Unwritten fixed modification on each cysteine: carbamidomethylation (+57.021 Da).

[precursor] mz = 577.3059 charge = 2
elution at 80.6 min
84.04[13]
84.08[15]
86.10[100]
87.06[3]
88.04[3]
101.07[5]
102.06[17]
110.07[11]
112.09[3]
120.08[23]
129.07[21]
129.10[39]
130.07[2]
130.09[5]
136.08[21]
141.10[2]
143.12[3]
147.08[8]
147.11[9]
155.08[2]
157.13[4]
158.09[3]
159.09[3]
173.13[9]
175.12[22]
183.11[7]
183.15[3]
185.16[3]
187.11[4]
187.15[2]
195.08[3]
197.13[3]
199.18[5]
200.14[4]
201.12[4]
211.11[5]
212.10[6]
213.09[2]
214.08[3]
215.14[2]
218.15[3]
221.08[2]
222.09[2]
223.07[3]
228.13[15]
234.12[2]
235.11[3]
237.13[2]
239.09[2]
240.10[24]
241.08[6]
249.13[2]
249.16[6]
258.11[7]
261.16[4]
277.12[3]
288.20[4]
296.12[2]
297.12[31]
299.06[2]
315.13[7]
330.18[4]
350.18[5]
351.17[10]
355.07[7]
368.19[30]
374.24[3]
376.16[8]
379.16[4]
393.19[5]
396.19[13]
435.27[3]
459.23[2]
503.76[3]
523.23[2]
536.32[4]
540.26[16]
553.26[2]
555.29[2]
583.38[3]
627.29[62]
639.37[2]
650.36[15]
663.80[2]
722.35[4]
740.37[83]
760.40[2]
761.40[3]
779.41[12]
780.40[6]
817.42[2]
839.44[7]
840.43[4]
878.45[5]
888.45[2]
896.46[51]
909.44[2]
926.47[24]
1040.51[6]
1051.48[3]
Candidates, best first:
- LNFENTFLR, 99%
PTMs: none; Chemical formula: C53H80N14O15; Calculated mass: 1152.5928 Da; Cleavages seen: 7 of 8; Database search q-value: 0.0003
Assigned peaks:
84.04 → E-H2O immonium
86.10 → L/I immonium
87.06 → N immonium
102.06 → E immonium
112.09 → R-NH3 immonium
120.08 → F immonium
158.09 → y1-NH3
175.12 → y1
200.14 → a2
211.11 → b2-NH3
228.13 → b2
288.20 → y2
435.27 → y3
536.32 → y4
650.36 → y5
779.41 → y6
926.47 → y7

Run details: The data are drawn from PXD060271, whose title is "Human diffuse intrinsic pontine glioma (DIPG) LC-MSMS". The sample was obtained from Homo sapiens. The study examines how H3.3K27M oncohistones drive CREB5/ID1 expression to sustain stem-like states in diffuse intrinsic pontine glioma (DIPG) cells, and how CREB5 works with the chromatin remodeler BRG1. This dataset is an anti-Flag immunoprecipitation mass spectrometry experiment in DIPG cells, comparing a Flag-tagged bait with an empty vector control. The proteins underwent trypsin digestion. Spectra from Q Exactive HF, fragmentation method HCD.